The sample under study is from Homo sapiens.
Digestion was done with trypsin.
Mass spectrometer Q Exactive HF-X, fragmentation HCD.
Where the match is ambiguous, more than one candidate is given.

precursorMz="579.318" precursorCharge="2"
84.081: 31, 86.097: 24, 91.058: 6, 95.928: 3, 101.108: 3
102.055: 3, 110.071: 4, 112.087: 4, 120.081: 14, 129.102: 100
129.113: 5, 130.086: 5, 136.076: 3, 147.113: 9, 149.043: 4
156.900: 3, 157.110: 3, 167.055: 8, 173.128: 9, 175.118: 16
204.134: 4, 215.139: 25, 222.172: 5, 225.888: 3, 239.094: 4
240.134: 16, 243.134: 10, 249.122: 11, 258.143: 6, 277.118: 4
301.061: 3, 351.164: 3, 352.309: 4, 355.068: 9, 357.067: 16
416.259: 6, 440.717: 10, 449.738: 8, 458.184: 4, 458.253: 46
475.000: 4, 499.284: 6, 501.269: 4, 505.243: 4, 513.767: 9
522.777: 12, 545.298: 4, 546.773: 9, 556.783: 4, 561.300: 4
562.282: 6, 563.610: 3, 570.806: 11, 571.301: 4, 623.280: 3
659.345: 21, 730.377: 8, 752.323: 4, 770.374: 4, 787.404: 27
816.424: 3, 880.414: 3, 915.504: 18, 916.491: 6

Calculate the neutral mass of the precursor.
Result 1156.621 Da; calc: (m/z − 1.00728) × 2.

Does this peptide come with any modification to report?
No modifications to list.

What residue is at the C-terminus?
Arginine [R].

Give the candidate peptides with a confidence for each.
* LEKQNEQLR, 99%

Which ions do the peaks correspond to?
y7++ = 458.253, K-NH3 immonium = 84.081, y6 = 787.404, a2 = 215.139, L/I immonium = 86.097, y5 = 659.345, y7 = 915.504, y1 = 175.118, y8++ = 522.777, prec-NH3++ = 570.806, b2 = 243.134, y8-H2O++ = 513.767, y7-NH3++ = 449.738, b4 = 499.284, y3 = 416.259, R immonium = 129.113, y6-NH3 = 770.374, y4 = 545.298, R-NH3 immonium = 112.087, E immonium = 102.055, K immonium = 101.108

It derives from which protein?
SLAIN motif-containing protein 1 (SLAIN1, Q8ND83), residues 39 to 47 (other genes whose proteins hold it: 1).

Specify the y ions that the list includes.
y1, y3, y4, y5, y6, y7 and y8.